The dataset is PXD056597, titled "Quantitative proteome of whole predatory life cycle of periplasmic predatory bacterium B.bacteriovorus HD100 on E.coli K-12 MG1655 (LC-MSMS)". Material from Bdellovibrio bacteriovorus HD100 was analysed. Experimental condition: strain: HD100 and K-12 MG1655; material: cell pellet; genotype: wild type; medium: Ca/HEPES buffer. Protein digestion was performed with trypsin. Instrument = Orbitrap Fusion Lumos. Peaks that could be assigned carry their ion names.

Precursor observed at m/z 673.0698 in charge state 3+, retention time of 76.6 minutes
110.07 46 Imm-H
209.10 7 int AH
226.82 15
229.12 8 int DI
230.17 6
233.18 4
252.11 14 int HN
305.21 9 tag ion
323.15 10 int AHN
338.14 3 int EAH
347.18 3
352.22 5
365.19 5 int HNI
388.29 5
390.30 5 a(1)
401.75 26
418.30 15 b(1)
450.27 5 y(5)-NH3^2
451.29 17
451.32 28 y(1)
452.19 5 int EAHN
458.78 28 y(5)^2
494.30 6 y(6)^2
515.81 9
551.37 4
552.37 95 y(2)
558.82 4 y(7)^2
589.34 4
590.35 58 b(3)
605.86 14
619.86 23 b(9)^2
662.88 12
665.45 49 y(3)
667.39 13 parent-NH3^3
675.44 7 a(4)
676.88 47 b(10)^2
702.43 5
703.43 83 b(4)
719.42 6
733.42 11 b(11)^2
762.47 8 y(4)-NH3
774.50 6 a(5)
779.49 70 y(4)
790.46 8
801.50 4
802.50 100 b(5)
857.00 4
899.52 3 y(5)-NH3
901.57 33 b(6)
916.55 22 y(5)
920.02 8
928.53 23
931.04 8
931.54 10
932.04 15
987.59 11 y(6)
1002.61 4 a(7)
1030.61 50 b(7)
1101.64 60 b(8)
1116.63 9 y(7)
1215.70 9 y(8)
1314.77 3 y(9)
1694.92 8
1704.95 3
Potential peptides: {"(tmtpro)-LGDIVVEAHNITK(tmtpro)": "99%"}
Mods: a TMTpro tag on the N-terminus and a TMTpro tag on K13; Chemical formula: C78[13C]14H155N19[15N]4O26; Calculated mass: 2016.1865 Da; Explained intensity: 81%; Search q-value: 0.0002; Organism: Bdellovibrio bacteriovorus; Measured neutral mass: 2016.188 Da; Order taken from the database: G2-D3